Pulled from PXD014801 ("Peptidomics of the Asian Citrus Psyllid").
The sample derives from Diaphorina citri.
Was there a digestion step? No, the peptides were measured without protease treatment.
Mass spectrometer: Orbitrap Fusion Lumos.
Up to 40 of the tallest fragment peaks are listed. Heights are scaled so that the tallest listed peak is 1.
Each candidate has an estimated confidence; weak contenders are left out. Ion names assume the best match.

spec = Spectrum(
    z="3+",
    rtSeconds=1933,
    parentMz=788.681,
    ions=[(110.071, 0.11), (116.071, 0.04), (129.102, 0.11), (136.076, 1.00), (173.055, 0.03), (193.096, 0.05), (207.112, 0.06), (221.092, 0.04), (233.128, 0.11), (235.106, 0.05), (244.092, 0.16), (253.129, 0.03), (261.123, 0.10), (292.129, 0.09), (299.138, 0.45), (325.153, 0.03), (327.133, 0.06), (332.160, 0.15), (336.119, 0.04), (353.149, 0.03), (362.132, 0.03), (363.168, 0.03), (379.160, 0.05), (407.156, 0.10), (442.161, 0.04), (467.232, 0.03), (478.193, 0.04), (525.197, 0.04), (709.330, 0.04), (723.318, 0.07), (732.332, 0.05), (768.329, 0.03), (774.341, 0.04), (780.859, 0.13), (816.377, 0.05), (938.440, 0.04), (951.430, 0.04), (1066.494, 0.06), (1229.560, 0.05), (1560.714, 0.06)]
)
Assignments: 116.071 is y1 +P | 253.129 is y2 +H | 938.440 is y8 | 1066.494 is y10 +GA | 1229.560 is y11 +Y | 732.332 is y13++ +YA | 1560.714 is y14 +P | 780.859 is y14++ | 816.377 is y15++ +A | 327.133 is b2 +YY | 442.161 is b3 +D | 299.138 is a2 | 173.055 is internal DG | 193.096 is internal YG-CO | 207.112 is internal AY-CO | 221.092 is internal YG | 233.128 is internal PY-CO | 235.106 is internal AY | 244.092 is internal DGA | 261.123 is internal PY | 292.129 is internal GAY | 332.160 is internal YAP | 336.119 is internal YDG | 363.168 is internal GAYA | 379.160 is internal YGAS | 407.156 is internal YDGA | 110.071 is Imm-H | 136.076 is Imm-Y
Proposed sequence: YYDGAYAPYAYGASKYYGSHP (prob. 0.99)
Modifications: none
Monoisotopic mass: 2363.0171 Da
Cleavages seen: 10 of 20
From protein: Cuticle protein 12.5-like isoform X1 (LOC103514025, A0A1S3D9B9)
Protein positions: 177-197
Neutral mass: 2363.021 Da
Residues the ladder does not order: G4-Y6, Y9-A10, G12-A13, S14-S19